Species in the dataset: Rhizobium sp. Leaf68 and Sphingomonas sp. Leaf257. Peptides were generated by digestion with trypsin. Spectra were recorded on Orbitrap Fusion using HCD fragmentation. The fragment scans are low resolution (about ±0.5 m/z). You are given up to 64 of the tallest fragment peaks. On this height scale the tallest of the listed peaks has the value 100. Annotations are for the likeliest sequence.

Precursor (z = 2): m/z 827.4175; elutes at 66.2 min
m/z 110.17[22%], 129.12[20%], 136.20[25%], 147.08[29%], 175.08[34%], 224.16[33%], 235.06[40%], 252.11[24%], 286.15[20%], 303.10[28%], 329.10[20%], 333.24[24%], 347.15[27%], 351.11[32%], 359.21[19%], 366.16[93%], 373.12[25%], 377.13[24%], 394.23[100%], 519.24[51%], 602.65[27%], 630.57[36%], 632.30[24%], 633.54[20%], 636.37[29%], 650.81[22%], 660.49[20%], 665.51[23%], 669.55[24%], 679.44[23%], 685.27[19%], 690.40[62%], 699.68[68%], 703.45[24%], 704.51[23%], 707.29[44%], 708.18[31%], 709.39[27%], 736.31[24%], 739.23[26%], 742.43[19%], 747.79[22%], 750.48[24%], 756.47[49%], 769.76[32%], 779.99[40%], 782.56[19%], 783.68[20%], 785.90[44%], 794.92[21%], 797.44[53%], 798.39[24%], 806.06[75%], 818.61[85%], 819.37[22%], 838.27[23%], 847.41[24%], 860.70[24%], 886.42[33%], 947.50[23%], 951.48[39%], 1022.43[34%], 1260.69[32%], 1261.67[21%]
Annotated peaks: 147.08 [y(1)]; 347.15 [y(3)]; 519.24 [y(5)]; 632.30 [y(6)]; 703.45 [y(7)]; 947.50 [y(9)]; 1260.69 [y(12)]; 699.68 [y(13)++]; 756.47 [y(14)++]; 394.23 [b(3)]; 707.29 [b(6)]; 838.27 [b(7)]; 951.48 [b(8)]; 1022.43 [b(9)]; 129.12 [y(1)-H2O]; 329.10 [y(3)-H2O]; 377.13 [b(3)-NH3]; 366.16 [a(3)]; 818.61 [parent-H2O++]; 110.17 [imm(H)]; 1261.67 [y(12) 13C]
Peptide matches:
1. (+43.01)-VNHPSEMIAIGDTVK: 0.80